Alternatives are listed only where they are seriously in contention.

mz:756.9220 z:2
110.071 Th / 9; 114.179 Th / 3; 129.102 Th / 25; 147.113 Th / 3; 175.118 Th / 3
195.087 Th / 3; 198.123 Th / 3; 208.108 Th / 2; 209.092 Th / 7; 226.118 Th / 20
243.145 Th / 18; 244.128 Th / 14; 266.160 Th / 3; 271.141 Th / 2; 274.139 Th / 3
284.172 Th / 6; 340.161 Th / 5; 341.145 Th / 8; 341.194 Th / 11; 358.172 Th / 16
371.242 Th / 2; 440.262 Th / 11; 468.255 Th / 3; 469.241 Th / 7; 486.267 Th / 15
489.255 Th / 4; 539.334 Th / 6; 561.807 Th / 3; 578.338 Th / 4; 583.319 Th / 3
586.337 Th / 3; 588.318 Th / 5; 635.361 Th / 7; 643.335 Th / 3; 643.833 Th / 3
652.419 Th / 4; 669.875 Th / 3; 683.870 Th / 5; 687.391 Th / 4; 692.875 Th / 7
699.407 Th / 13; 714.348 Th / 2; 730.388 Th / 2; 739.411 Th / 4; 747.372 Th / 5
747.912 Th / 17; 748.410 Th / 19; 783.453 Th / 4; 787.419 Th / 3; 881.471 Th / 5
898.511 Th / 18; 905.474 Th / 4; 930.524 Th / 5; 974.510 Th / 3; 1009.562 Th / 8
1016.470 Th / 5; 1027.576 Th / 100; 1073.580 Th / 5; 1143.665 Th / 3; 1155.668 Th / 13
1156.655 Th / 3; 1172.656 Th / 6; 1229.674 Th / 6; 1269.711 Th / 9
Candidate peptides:
1. DKNKPFMLVVGHK, 99%
Modifications: none | Calculated monoisotopic mass: 1511.8283 Da | Error: +0.8 ppm | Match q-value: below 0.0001 | Protein: Sulfatase (Amuc_1033, B2UQX4) | Protein positions: 206-218 | Organism: Akkermansia muciniphila
Peak assignments:
| m/z | ion |
|---|---|
| 110.07 | imm. H |
| 129.10 | y1-H2O |
| 147.11 | y1 |
| 195.09 | int GH |
| 226.12 | b2-H2O |
| 243.15 | int KN |
| 244.13 | b2 |
| 266.16 | y2-H2O |
| 284.17 | y2 |
| 340.16 | b3-H2O |
| 341.15 | b3-NH3 |
| 341.19 | y3 |
| 358.17 | b3 |
| 371.24 | int KNK |
| 440.26 | y4 |
| 468.26 | b4-H2O |
| 469.24 | b4-NH3 |
| 486.27 | b4 |
| 489.26 | int PFML |
| 539.33 | y5 |
| 578.34 | y10 2+ |
| 583.32 | b5 |
| 588.32 | int PFMLV |
| 635.36 | y11 2+ |
| 652.42 | y6 |
| 683.87 | b12 2+ |
| 687.39 | int PFMLVV |
| 699.41 | y12 2+ |
| 730.39 | b6 |
| 747.91 | prec-H2O 2+ |
| 748.41 | prec-NH3 2+ |
| 783.45 | y7 |
| 930.52 | y8 |
| 974.51 | b8 |
| 1027.58 | y9 |
| 1073.58 | b9 |
| 1155.67 | y10 |
| 1172.66 | b10 |
| 1229.67 | b11 |
| 1269.71 | y11 |

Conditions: Derived from Akkermansia muciniphila ATCC BAA-835. Protease for the digest: trypsin. Acquisition details: instrument Orbitrap Exploris 480, fragmentation HCD.